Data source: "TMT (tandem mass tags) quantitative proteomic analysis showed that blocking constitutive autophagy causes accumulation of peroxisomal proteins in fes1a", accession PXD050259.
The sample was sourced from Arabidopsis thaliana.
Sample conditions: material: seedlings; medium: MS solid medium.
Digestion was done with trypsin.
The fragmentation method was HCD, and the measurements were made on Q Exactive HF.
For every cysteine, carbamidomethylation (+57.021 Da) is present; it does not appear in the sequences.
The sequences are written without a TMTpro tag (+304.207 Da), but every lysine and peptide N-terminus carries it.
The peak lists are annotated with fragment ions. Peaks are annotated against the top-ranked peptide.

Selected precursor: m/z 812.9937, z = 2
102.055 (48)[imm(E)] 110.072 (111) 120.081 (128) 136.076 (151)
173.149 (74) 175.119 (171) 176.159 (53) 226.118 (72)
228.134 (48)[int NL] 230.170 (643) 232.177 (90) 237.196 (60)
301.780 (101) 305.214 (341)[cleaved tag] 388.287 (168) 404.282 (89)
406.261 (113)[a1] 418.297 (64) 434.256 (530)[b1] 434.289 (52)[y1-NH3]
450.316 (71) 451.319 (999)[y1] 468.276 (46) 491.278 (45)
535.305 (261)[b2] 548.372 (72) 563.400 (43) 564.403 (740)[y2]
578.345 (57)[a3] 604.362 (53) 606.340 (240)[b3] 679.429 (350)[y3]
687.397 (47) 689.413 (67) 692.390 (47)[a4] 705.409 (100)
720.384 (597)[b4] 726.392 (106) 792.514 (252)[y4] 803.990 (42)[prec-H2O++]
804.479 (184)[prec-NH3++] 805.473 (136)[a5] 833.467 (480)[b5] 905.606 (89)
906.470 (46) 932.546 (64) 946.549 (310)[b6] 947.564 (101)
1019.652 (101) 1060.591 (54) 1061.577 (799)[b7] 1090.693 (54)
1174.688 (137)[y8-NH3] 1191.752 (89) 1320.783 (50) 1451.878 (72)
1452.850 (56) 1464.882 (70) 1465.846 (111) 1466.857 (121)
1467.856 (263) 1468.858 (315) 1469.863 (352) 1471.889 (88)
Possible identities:
  ETANLLDIK - 99%
Formula: C60[13C]14H127N13[15N]4O22; Theoretical neutral mass: 1623.9693 Da; Mass error: +2.2 ppm; Intensity explained: 59%; Bonds covered: 8 of 8; Protein: Nucleic acid-binding, OB-fold-like protein (F24G16.250, Q9M1X8); Protein positions: 104-112; Species: Arabidopsis thaliana